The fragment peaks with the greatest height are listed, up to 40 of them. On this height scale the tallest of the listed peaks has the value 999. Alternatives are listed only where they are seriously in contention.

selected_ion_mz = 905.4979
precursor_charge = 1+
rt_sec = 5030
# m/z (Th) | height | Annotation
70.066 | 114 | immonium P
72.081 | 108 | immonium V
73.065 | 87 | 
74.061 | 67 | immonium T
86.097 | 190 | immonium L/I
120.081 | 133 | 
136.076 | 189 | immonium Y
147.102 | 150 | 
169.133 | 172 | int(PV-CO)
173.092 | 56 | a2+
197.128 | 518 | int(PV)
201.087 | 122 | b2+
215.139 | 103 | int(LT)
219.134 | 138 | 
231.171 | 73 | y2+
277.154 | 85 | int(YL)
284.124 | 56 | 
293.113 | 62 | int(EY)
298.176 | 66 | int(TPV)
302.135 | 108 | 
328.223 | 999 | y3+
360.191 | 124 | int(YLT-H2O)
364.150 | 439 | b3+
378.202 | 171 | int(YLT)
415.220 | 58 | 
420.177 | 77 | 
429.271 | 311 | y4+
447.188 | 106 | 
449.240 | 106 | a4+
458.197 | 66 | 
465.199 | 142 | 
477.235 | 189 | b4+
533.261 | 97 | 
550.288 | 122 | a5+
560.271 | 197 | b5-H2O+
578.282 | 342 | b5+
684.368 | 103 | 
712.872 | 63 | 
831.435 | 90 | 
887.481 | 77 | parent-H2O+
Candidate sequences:
1. AEYLTPVL | 99%
Calculated monoisotopic mass: 904.4906 Da
Precursor error: +0.0 ppm
Matched intensity: 77%
Cleavages seen: 5 of 7
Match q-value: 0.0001
Neutral mass: 904.491 Da

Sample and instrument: This sample is of Homo sapiens origin. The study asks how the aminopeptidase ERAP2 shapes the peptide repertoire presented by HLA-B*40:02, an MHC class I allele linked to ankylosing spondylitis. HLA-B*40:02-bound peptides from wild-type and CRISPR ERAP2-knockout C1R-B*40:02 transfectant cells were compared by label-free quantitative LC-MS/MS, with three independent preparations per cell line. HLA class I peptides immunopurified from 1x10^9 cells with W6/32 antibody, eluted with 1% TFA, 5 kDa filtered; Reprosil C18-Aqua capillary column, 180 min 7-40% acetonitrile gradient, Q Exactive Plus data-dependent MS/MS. Recorded for this sample: strain: HMy2.C1R transfected with HLA-B*40:02; material: B lymphoblastoid cells; extract: HLA class I-bound peptides (W6/32 immunoaffinity, acid elution). Digestion enzyme: none used. The spectra were recorded with HCD fragmentation.